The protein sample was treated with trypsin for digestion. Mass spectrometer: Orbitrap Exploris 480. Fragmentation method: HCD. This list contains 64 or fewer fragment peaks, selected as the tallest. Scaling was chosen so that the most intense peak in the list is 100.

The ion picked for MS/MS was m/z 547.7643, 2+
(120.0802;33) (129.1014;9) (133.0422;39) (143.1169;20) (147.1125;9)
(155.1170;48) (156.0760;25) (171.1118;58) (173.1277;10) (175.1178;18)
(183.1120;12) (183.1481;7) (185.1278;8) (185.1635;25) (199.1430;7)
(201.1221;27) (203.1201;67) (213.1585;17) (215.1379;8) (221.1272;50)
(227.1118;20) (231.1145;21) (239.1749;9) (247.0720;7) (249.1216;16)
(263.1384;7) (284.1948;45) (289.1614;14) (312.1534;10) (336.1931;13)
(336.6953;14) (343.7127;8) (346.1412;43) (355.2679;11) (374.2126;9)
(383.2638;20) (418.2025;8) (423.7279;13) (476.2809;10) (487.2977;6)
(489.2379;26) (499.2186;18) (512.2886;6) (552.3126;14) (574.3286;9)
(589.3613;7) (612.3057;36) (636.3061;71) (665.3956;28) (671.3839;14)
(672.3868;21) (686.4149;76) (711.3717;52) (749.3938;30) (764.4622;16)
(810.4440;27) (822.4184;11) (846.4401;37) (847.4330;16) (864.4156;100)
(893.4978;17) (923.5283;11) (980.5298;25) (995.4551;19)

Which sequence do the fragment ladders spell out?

Neutral mass 1093.514 Da (precursor m/z 547.7643, 2+).

The y-ion series, read from the C-terminus, with a start of 19.018 (water plus a proton):
y1 175.1178: +156.1000 = R
y2 289.1614: +114.0436 = N
y3 418.2025: +129.0411 = E
y4 489.2379: +71.0354 = A
y5 636.3061: +147.0682 = F
y6 749.3938: +113.0877 = L/I
y7 864.4156: +115.0218 = D
y8 995.4551: +131.0395 = M
Last y -> MH+ (whole peptide): 99.07 = V

b ladder, starting at 1.007 for a proton, read from the N-terminus:
b2 231.1145: +230.1072 = a gap that fits E + T, or M + V (order open)
b3 346.1412: +115.0267 = D

Sequence matched: VMDIFAENR (theoretical mass 1093.523 Da). Caveat: nothing in these steps tells L from I.

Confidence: probable, 90%
Assigned peaks:
  175.12 y1 +R
  289.16 y2 +N
  418.20 y3 +E
  489.24 y4 +A
  636.31 y5 +F
  749.39 y6 +I
  864.42 y7 +D
  995.46 y8 +M
  231.11 b2 +VM
  346.14 b3 +D
  203.12 a2
  120.08 imm F